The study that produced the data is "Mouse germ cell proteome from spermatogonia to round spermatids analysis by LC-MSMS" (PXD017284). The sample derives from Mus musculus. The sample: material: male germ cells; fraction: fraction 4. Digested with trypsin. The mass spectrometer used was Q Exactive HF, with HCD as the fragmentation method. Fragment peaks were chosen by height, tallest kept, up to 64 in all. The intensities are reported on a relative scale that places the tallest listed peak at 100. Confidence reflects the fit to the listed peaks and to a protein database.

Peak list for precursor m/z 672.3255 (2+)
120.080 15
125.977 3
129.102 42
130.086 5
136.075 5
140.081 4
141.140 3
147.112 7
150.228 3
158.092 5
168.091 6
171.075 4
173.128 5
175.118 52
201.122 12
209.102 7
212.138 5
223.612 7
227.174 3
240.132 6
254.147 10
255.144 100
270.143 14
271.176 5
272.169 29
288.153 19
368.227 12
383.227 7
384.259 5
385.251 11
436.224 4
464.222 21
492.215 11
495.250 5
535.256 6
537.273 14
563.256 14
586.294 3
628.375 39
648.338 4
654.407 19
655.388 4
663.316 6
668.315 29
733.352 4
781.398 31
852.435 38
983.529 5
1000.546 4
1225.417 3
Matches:
1. (-17.03)-QKDHALMTNFR	99%
Modified residues: cyclisation to pyroglutamate on the N-terminus
Chemical formula: C58H90N18O17S
Calculated monoisotopic mass: 1342.6452 Da
Intensity explained: 39%
Source protein: Synaptonemal complex central element protein 2 (Syce2, Q505B8)
Protein positions: 78-88
Species: Mus musculus
Residues the ladder does not order: Q1-K2, N9-F10
Marked peaks:
120.08,immonium F
158.09,y1-NH3
175.12,y1
212.14,a2
240.13,b2
436.22,y3
464.22,a4
492.22,b4
495.25,y8++
535.26,a5
537.27,y4
563.26,b5
663.32,prec-H2O++
668.32,y5
781.40,y6
852.44,y7